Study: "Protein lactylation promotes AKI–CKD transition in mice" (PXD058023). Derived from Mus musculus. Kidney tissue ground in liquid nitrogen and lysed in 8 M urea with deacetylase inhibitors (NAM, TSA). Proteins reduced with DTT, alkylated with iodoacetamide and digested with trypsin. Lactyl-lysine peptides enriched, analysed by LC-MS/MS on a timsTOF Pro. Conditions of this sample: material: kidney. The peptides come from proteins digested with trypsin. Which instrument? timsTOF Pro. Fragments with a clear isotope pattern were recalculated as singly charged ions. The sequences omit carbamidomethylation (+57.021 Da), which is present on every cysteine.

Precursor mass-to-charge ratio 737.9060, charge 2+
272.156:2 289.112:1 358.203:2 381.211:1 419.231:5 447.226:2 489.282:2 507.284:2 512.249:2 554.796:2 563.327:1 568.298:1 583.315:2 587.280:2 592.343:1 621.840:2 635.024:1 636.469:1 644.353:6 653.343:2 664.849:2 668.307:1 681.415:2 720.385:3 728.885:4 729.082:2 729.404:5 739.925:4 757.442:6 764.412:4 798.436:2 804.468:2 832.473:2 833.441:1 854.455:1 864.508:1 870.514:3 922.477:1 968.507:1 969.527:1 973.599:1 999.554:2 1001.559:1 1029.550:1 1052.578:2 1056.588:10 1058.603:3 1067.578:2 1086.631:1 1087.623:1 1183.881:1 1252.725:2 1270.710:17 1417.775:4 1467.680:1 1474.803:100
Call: GFK(hib)GELIHVFNK, 90%
Formula: C70H107N17O18 | Monoisotopic mass: 1473.7980 Da | Explained intensity: 73% | Bond coverage: 10 of 11 | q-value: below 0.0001 | Neutral mass: 1473.797 Da | Residues the ladder does not order: F10-N11
Annotated peaks:
507.284 → y4
644.353 → y5
757.442 → y6
870.514 → y7
999.554 → y8
1056.588 → y9
1270.710 → y10
1417.775 → y11
419.231 → b3
968.507 → b8
1067.578 → b9
664.849 → b11²⁺
489.282 → y4-H2O
1252.725 → y10-H2O
587.280 → b5-H2O
728.885 → prec-H2O²⁺
729.404 → prec-NH3²⁺
1474.803 → prec